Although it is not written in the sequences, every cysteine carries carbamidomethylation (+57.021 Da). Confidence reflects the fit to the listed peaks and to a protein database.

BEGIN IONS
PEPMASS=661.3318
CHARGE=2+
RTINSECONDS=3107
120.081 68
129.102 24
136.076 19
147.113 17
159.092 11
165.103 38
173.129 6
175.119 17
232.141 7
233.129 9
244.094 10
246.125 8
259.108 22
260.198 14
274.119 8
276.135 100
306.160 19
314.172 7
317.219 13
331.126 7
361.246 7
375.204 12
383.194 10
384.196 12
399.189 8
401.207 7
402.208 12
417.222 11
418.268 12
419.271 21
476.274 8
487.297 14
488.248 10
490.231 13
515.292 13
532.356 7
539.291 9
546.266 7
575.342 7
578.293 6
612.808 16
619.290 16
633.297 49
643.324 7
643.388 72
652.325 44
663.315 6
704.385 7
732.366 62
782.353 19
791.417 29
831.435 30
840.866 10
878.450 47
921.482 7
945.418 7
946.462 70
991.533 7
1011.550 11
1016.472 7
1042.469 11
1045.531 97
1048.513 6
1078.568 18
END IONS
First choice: QDSLSSEVDTLK
Match confidence: near certain
Modified residues: none | Error: +6.2 ppm | Intensity explained: 19% | Cleavages seen: 10 of 11 | Precursor neutral mass: 1320.649 Da | Order not shown by the fragments: Q1-D2
Fragment annotation: y1-18 at 129.102, y1 at 147.113, b2 at 244.094, y2 at 260.198, b3 at 331.126, y3 at 361.246, y4 at 476.274, y5 at 575.342, p-18^2+ at 652.325, y6 at 704.385, y7 at 791.417, y8 at 878.450, y9 at 991.533, y10 at 1078.568
Probable co-eluting peptide: FQVDVVSENAGR/2 at m/z 660.83, with y1 at 175.119, y2 at 232.141, b2 at 276.135, b3 at 375.204, y4 at 417.222, b4 at 490.231, y5 at 546.266, y6 at 633.297, y7 at 732.366, y8 at 831.435, y9 at 946.462, y10 at 1045.531

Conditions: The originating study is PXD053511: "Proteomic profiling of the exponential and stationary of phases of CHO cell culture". Source organism: Cricetulus griseus. The sample: strain: CHO-K1GS (non-antibody producing); material: cell pellet; medium: CD FortiCHO with 4 mM L-glutamine; treatment: cycloheximide before harvest; dose: 100 µg/ml for 5 min; time: 96 h (exponential phase). The peptides come from proteins digested with trypsin. For these measurements the instrument was Orbitrap Eclipse and fragmentation was done by HCD.